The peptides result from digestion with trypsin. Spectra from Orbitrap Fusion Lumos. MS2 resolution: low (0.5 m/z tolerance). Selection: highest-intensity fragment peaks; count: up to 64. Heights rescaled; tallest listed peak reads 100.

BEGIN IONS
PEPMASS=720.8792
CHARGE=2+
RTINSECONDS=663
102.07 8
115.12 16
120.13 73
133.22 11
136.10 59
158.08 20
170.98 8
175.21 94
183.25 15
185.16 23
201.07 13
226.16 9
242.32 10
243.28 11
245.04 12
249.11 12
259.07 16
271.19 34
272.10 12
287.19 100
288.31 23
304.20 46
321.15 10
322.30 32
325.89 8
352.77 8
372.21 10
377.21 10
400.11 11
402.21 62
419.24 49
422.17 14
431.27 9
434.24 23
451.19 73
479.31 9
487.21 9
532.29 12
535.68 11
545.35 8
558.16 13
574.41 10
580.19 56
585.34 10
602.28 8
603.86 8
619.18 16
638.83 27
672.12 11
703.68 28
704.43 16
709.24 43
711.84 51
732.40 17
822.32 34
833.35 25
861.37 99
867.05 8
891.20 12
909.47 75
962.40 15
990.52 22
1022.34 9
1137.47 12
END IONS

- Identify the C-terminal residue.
  R, that is, arginine.

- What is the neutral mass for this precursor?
  By the relation M = (m/z − 1.00728) × 2, M is 1439.744 Da.

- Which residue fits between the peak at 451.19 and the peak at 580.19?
  gap=129.00; residue=glutamate (E); residue mass=129.04

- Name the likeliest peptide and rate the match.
  FRDLSIEEYIR 0.99

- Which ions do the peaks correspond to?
  175.21 -> y1, 451.19 -> y3, 580.19 -> y4, 709.24 -> y5, 822.32 -> y6, 909.47 -> y7, 1022.34 -> y8, 1137.47 -> y9, 304.20 -> b2, 419.24 -> b3, 532.29 -> b4, 619.18 -> b5, 732.40 -> b6, 861.37 -> b7, 990.52 -> b8, 158.08 -> y1-NH3, 434.24 -> y3-NH3, 287.19 -> b2-NH3, 402.21 -> b3-NH3, 602.28 -> b5-NH3, 711.84 -> p-H2O++, 136.10 -> Y immonium

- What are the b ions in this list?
  b2, b3, b4, b5, b6, b7 and b8.

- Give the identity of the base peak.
  Identity of m/z 287.19: b2-NH3 - the first 2 residues (FR), charge 1+ after loss of ammonia.